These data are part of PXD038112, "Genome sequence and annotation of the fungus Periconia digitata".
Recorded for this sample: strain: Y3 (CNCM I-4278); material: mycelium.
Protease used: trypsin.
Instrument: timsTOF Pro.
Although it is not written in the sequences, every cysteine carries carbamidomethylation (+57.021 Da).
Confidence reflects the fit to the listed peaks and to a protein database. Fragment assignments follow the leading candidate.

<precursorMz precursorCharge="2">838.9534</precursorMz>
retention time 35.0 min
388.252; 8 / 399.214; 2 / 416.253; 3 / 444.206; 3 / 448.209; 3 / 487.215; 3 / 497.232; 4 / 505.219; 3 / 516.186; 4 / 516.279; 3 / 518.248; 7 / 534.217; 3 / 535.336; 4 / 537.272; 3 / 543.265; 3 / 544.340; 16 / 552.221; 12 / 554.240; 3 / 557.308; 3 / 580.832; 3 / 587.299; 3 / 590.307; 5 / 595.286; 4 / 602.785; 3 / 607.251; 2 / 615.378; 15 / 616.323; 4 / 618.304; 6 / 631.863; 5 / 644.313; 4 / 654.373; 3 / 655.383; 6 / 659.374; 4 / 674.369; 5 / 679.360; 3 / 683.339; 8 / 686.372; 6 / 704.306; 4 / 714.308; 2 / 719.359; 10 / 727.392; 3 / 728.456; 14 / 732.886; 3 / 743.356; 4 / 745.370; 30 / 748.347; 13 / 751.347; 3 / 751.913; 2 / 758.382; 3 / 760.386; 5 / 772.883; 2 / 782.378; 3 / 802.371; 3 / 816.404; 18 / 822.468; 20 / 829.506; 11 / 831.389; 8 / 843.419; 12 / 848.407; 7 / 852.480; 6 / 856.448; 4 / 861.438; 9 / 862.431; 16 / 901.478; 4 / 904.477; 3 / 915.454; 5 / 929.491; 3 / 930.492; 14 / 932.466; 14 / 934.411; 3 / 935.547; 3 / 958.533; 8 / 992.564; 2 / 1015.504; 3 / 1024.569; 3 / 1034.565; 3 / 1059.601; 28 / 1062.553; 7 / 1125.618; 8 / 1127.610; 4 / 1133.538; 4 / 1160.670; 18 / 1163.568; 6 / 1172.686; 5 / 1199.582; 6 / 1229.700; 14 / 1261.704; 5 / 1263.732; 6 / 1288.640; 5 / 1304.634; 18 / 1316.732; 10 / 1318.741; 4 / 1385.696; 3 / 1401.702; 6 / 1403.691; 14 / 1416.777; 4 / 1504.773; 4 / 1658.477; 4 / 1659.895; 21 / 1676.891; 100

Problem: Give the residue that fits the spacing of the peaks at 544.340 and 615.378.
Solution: They sit 71.038 apart, and that matches alanine (A) (residue mass 71.037).

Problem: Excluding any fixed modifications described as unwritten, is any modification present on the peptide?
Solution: None to report.

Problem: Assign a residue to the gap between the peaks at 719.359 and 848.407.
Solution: Measured gap 129.048 versus residue mass 129.043: a match to glutamate (E).

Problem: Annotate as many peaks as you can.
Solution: 388.252 (y3+), 544.340 (y5+), 615.378 (y6+), 728.456 (y7+), 829.506 (y8+), 958.533 (y9+), 1059.601 (y10+), 1172.686 (y11+), 1229.700 (y12+), 1316.732 (y13+), 751.913 (y15++), 448.209 (b5+), 505.219 (b6+), 618.304 (b7+), 719.359 (b8+), 848.407 (b9+), 1133.538 (b12+), 487.215 (b6-H2O+), 590.307 (a7+), 1676.891 (prec+)

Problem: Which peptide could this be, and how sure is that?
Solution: SSSVSGLTETLAGVIQK 0.99